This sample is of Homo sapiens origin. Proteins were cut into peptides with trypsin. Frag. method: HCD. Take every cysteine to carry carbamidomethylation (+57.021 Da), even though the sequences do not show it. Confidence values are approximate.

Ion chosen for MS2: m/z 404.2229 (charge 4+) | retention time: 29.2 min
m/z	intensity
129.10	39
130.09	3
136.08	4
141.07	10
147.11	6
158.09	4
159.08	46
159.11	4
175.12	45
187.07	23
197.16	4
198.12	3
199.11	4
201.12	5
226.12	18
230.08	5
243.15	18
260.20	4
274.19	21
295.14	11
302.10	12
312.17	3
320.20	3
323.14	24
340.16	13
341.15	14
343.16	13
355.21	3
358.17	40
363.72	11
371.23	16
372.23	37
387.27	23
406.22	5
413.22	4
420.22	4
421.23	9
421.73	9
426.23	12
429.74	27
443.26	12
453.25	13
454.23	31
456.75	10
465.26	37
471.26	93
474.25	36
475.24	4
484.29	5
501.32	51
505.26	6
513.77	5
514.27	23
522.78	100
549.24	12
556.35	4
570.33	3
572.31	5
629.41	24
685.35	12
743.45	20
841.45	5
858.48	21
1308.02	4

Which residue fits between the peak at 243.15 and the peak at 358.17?
Subtraction gives 115.02, which matches the residue mass of aspartate (D) (115.03).

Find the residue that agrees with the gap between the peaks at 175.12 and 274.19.
That is a gap of 99.07, so it matches valine (V) (residue mass 99.07).

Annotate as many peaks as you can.
m/z 175.12: y1
m/z 274.19: y2
m/z 387.27: y3
m/z 501.32: y4
m/z 629.41: y5
m/z 743.45: y6
m/z 372.23: y6²⁺
m/z 858.48: y7
m/z 429.74: y7²⁺
m/z 465.26: y8²⁺
m/z 522.78: y9²⁺
m/z 572.31: y10²⁺
m/z 243.15: b2
m/z 358.17: b3
m/z 471.26: b4
m/z 570.33: b5
m/z 685.35: b6
m/z 158.09: y1-NH3
m/z 484.29: y4-NH3
m/z 363.72: y6-NH3²⁺
m/z 841.45: y7-NH3
m/z 421.23: y7-NH3²⁺
m/z 456.75: y8-NH3²⁺
m/z 513.77: y9-H2O²⁺
m/z 514.27: y9-NH3²⁺
m/z 226.12: b2-NH3
m/z 340.16: b3-H2O
m/z 341.15: b3-NH3
m/z 453.25: b4-H2O
m/z 454.23: b4-NH3
m/z 443.26: a4
m/z 159.08: DA-CO internal
m/z 187.07: DA internal
m/z 230.08: ND internal
m/z 302.10: DAD internal
m/z 343.16: NDL internal
m/z 421.73: y7-NH3²⁺ isotope

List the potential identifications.
KNDLVDADNKNLVR
Posterior probability: 0.99